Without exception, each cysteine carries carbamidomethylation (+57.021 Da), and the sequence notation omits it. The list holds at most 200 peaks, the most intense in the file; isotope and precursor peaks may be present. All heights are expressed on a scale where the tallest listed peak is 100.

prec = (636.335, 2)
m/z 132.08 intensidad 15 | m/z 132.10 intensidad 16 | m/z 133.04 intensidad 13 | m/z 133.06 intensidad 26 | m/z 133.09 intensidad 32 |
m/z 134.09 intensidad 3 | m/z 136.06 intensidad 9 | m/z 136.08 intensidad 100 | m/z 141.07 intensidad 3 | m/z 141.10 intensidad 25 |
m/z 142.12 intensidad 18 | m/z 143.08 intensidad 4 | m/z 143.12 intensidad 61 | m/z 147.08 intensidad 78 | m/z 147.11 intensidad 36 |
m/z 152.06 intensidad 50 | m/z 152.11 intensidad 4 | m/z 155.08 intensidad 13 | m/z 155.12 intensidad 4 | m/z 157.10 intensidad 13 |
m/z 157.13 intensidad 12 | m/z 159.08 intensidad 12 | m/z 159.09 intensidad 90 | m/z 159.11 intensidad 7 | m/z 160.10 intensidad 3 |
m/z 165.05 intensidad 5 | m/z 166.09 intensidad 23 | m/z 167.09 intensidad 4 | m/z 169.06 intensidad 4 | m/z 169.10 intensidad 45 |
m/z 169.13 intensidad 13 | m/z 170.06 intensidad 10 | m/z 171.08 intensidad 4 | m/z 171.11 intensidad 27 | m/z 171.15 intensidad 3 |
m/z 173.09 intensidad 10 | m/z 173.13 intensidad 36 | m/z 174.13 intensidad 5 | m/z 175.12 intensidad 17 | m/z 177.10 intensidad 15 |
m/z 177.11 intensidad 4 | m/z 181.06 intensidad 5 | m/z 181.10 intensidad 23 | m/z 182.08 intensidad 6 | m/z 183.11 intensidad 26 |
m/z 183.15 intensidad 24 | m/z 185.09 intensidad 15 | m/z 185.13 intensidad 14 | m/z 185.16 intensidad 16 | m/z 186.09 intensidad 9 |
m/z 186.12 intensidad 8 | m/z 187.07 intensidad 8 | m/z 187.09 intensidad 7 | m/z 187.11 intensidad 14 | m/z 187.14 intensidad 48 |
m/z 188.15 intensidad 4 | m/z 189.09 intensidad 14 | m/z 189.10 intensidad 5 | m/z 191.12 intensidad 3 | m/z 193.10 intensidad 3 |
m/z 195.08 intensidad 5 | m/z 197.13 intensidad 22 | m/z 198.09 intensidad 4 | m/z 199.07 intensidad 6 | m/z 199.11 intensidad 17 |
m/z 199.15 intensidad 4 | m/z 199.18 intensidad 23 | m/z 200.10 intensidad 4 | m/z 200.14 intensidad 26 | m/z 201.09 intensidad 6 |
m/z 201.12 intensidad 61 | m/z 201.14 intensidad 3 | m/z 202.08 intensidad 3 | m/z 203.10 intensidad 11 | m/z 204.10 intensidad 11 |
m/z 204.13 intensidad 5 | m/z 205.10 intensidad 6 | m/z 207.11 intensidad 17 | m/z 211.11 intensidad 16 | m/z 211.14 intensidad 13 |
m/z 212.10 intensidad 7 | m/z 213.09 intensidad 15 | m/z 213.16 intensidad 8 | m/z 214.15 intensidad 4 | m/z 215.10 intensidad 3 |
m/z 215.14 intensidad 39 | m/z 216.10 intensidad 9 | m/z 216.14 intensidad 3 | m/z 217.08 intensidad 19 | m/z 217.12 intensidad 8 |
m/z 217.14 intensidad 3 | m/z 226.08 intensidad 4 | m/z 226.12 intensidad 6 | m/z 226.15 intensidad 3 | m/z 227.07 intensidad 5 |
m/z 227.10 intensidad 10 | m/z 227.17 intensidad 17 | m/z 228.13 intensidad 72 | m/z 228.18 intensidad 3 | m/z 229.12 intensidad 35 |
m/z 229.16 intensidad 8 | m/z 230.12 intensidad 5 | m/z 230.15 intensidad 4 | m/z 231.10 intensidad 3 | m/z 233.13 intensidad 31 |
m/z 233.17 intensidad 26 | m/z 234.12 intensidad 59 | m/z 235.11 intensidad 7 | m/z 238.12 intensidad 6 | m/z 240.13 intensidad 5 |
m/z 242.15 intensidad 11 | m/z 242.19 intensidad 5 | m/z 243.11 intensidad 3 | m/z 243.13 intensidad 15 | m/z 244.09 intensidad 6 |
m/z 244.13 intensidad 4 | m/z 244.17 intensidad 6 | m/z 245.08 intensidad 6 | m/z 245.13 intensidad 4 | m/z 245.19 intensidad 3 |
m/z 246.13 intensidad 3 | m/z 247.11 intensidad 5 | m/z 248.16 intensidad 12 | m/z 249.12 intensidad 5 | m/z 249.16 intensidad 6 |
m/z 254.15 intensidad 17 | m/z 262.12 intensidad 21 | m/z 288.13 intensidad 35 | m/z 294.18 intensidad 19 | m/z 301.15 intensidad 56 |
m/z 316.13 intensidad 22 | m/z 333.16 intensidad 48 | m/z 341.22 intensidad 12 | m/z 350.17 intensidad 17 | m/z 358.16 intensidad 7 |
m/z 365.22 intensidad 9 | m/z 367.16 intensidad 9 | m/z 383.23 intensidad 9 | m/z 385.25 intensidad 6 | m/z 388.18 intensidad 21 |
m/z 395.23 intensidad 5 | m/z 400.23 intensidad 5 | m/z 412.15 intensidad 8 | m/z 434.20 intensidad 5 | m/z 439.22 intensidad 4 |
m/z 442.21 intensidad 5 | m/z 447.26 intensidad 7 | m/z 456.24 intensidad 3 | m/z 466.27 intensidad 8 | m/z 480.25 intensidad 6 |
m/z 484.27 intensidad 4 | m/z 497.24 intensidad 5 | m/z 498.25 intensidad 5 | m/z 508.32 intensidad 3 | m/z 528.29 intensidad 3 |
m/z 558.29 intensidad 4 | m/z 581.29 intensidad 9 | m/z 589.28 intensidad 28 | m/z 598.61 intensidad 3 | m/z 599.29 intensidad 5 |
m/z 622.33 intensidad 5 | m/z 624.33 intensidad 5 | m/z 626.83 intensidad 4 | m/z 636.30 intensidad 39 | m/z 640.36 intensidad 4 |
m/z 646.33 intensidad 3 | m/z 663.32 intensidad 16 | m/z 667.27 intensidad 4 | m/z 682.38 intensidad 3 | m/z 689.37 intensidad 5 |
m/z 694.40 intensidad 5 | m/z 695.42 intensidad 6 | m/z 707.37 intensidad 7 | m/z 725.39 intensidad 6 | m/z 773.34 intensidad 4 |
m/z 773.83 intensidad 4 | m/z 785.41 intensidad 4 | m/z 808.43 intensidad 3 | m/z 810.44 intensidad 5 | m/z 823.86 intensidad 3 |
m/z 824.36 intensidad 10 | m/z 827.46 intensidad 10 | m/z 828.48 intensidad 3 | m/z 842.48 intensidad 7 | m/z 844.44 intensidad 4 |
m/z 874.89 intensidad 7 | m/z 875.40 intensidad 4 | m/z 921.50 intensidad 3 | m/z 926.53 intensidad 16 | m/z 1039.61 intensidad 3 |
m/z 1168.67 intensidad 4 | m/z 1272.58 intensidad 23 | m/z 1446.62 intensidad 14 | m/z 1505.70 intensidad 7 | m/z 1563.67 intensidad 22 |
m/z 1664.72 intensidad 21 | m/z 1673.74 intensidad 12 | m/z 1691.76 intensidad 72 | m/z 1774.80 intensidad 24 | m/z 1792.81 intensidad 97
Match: LNIDPATITWQ, long shot
Fragment matches: 147.08 (y1) | 333.16 (y2) | 434.20 (y3) | 228.13 (b2) | 341.22 (b3) | 456.24 (b4) | 624.33 (b6) | 725.39 (b7) | 316.13 (y2-NH3) | 211.11 (b2-NH3) | 439.22 (b4-NH3) | 707.37 (b7-H2O) | 921.50 (b9-H2O) | 200.14 (a2) | 159.09 (imm(W)) | 160.10 (imm(W) isotope) | 201.14 (a2 isotope)

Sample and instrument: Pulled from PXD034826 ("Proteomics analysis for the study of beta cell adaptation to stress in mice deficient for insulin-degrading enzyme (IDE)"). The specimen is from Mus musculus. Recorded for this sample: strain: NOD; material: pancreatic islets. Proteolytic enzyme: trypsin. Acquisition was done on timsTOF. Multiply charged fragments may be listed at their singly charged m/z, since the data were charge-deconvoluted.